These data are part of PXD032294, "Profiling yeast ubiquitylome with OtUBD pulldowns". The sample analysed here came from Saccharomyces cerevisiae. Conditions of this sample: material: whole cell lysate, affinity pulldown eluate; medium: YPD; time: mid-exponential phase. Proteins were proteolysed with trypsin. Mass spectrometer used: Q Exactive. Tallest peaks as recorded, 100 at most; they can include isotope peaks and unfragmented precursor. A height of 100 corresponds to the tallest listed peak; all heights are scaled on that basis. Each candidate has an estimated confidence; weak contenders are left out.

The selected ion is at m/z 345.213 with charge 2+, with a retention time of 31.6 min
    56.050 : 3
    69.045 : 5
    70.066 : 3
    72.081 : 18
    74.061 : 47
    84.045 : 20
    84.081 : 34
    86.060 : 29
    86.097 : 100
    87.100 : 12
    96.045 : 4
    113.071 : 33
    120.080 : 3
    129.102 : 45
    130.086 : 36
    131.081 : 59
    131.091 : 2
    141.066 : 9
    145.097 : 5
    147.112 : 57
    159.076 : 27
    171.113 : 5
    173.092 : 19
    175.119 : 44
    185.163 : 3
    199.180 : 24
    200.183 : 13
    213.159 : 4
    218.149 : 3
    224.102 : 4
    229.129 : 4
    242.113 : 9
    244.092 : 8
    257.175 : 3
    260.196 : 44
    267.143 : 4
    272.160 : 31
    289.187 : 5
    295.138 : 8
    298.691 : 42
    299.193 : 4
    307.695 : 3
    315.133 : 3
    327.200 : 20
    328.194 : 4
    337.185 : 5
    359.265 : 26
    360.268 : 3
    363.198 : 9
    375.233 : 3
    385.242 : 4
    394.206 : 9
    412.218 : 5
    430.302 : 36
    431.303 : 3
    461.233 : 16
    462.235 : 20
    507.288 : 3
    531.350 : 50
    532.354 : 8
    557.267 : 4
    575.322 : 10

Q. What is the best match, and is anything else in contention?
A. GTTAVLK (0.98)

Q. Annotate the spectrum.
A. imm V at 72.081 | imm T at 74.061 | imm K-NH3 at 84.081 | imm L/I at 86.097 | imm L/I isotope at 87.100 | y1-H2O+ at 129.102 | y1-NH3+ at 130.086 | a2+ at 131.081 | y1-NH3+ isotope at 131.091 | b2-H2O+ at 141.066 | TA-CO internal at 145.097 | y1+ at 147.112 | b2+ at 159.076 | AV internal at 171.113 | TA internal at 173.092 | VL-CO internal at 185.163 | VL internal at 213.159 | b3-H2O+ at 242.113 | y5-H2O++ at 257.175 | y2+ at 260.196 | TAV internal at 272.160 | y6-H2O++ at 307.695 | y3+ at 359.265 | y3+ isotope at 360.268 | TAVL internal at 385.242 | b5-H2O+ at 412.218 | y4+ at 430.302 | y4+ isotope at 431.303 | y5+ at 531.350 | y5+ isotope at 532.354